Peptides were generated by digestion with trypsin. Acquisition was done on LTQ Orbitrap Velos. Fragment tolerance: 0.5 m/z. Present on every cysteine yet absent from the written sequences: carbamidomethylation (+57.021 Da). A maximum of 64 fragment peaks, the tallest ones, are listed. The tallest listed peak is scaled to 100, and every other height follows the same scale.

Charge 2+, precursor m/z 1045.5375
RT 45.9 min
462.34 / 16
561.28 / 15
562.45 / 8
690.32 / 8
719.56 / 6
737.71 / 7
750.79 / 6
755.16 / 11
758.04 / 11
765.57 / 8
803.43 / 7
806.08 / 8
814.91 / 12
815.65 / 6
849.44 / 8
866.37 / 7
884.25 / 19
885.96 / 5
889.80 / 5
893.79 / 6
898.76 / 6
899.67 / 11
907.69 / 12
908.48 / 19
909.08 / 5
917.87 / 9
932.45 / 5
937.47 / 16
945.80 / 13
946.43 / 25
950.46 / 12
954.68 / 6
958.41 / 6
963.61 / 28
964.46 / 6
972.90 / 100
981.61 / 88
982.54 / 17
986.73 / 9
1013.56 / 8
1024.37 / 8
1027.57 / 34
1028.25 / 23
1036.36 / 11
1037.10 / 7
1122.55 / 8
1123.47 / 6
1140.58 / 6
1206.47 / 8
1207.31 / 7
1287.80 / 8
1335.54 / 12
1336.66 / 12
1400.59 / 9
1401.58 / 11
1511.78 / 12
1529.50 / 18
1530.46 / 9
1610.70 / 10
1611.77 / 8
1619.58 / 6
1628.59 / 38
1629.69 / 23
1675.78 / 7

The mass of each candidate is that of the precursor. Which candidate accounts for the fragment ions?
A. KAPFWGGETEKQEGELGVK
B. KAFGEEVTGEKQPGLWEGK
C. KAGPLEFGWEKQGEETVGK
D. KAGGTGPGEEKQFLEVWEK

D, namely KAGGTGPGEEKQFLEVWEK.

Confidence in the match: near certain
Annotation: 972.90: b18^2 or y18-H2O^2, 981.61: y18^2, 1628.59: b16, 1629.69: b16 M+1, 884.25: b10, 1529.50: b15, 462.34: y3, 561.28: y4, 945.80: y17^2, 814.91: b16^2, 950.46: y7, 1336.66: y10 M+1, 1335.54: y10, 755.16: b9, 1036.36: prec-H2O^2, 1610.70: b16-H2O, 1400.59: b14, 1530.46: b15 M+1, 1611.77: b16-H2O M+1, 690.32: y5, 1122.55: b12-H2O, 1206.47: y9, 1675.78: y14, 866.37: b10-H2O, 1207.31: y9 M+1, 803.43: y6, 1140.58: b12, 932.45: y7-H2O